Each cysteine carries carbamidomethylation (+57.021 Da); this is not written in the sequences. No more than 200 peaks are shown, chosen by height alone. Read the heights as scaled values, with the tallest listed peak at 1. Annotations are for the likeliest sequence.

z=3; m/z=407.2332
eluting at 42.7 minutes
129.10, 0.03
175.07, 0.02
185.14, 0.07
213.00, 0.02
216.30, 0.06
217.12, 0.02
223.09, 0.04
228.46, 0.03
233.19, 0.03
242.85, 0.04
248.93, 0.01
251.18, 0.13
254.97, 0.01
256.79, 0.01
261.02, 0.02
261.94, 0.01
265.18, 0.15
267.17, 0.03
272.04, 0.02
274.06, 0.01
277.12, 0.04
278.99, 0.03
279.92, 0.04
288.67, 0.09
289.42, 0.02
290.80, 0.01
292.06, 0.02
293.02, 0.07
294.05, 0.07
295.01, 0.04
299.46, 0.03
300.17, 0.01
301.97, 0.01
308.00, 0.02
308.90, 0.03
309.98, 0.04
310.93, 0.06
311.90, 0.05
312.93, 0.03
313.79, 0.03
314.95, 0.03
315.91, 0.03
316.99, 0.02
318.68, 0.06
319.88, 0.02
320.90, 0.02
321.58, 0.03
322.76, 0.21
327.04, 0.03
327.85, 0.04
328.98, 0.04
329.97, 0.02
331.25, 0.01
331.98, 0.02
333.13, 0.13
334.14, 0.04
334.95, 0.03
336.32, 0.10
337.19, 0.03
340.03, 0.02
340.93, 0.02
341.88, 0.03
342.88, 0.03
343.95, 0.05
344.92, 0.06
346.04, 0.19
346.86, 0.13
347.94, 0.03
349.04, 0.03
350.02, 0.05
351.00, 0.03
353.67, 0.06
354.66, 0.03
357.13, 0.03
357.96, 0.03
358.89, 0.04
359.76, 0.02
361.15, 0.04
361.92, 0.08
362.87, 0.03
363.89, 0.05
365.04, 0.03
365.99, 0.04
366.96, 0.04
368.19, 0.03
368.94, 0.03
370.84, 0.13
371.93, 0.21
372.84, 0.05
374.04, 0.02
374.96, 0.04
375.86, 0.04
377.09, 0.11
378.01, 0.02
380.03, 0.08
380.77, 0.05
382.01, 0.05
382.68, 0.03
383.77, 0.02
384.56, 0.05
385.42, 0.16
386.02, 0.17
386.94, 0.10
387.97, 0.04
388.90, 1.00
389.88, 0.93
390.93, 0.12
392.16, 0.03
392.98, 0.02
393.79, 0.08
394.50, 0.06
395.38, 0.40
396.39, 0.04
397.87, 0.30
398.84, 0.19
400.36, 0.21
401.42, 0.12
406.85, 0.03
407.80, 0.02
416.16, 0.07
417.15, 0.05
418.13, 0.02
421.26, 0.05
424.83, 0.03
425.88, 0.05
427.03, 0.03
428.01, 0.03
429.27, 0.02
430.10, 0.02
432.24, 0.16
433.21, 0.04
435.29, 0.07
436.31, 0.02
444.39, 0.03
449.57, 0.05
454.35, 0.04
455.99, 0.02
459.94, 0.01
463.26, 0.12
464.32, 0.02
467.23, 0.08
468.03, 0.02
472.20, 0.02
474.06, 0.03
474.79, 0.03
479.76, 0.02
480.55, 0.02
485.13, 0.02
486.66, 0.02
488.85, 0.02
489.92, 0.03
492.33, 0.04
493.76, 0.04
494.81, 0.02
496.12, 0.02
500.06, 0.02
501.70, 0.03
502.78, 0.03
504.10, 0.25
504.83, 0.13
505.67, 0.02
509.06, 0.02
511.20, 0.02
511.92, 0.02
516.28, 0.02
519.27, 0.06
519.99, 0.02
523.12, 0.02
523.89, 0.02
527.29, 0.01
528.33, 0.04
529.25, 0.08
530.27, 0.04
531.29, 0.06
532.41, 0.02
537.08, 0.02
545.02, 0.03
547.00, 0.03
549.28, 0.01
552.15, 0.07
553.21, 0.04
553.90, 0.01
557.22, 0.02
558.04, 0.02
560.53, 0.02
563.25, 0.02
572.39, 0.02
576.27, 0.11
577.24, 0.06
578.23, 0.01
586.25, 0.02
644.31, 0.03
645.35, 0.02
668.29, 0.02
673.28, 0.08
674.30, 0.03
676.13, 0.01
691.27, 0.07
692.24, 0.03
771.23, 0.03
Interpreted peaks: [(265.18, "b5²⁺"), (288.67, "y6²⁺"), (322.76, "b6²⁺"), (333.13, "y3"), (346.04, "y7²⁺"), (393.79, "y8-H2O²⁺"), (416.16, "b4"), (432.24, "y4"), (433.21, "y4 13C"), (519.27, "y5"), (529.25, "b5"), (530.27, "b5 13C"), (576.27, "y6"), (644.31, "b6"), (645.35, "b6 13C"), (691.27, "y7"), (692.24, "y7 13C")]
Possible sequences:
1. SKTVLDGSVSVK | 0.98
Modifications: none
Precursor error: -3.4 ppm
Matched intensity: 13%
Cleavages seen: 6 of 11
Order taken from the database: S1-V4, S10-K12

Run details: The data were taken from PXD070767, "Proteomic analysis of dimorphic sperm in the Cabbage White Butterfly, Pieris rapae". The sample was prepared from Pieris rapae rapae. Proteins were digested with trypsin. Fragmentation was carried out by CID, with Orbitrap Fusion Lumos as the instrument. Fragment m/z values are accurate only to about 0.5.